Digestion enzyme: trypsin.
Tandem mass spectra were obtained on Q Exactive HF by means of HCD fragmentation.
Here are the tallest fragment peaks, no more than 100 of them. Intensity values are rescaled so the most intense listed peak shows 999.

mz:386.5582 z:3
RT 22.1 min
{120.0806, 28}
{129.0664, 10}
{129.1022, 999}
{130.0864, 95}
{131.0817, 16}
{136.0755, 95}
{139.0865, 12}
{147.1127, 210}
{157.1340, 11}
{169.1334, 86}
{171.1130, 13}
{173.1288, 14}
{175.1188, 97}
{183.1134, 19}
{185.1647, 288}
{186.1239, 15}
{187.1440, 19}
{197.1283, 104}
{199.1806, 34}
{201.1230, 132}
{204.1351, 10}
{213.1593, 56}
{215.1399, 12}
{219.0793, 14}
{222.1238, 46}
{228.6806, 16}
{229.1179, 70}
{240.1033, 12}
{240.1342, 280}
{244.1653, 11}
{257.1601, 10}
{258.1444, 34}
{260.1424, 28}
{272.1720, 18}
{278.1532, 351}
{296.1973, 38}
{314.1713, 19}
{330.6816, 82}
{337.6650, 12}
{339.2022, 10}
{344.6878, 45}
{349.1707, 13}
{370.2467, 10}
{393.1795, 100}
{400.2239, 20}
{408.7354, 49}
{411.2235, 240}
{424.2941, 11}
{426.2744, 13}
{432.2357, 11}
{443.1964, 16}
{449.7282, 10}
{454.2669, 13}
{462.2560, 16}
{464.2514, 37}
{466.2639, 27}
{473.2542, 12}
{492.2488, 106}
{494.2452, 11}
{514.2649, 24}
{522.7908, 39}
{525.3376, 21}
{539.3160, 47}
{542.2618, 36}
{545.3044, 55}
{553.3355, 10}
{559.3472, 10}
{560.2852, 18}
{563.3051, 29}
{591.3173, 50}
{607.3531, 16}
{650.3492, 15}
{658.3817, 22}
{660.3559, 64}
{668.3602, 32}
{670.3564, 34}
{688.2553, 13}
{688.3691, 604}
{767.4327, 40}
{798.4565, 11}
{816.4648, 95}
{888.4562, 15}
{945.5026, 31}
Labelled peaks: {"147.1127": "y1 +K", "278.1532": "y2 +M", "393.1795": "y3 +D", "492.2488": "y4 +V", "591.3173": "y5 +V", "688.3691": "y6 +P", "344.6878": "y6^2", "816.4648": "y7 +K", "408.7354": "y7^2", "945.5026": "y8 +E", "473.2542": "y8^2", "522.7908": "y9^2 +V", "213.1593": "b2 +IV", "129.1022": "y1-H2O", "130.0864": "y1-NH3", "260.1424": "y2-H2O", "670.3564": "y6-H2O", "798.4565": "y7-H2O", "400.2239": "y7-NH3^2", "464.2514": "y8-H2O^2", "185.1647": "a2", "169.1334": "PV-CO internal", "197.1283": "PV internal", "201.1230": "VE-CO internal", "229.1179": "VE internal", "240.1342": "EK-H2O internal", "258.1444": "EK internal", "296.1973": "PVV internal", "314.1713": "VVD internal", "411.2235": "PVVD internal", "424.2941": "KPVV internal", "454.2669": "VEKP internal", "542.2618": "PVVDM internal"}
Peptide call: IVEKPVVDMK, 99%
Theoretical neutral mass: 1156.6526 Da
Share of listed intensity explained: 78%
Backbone bonds with an ion: 9 of 9
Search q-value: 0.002
Measured neutral mass: 1156.653 Da
Order not fixed by the main ion series: none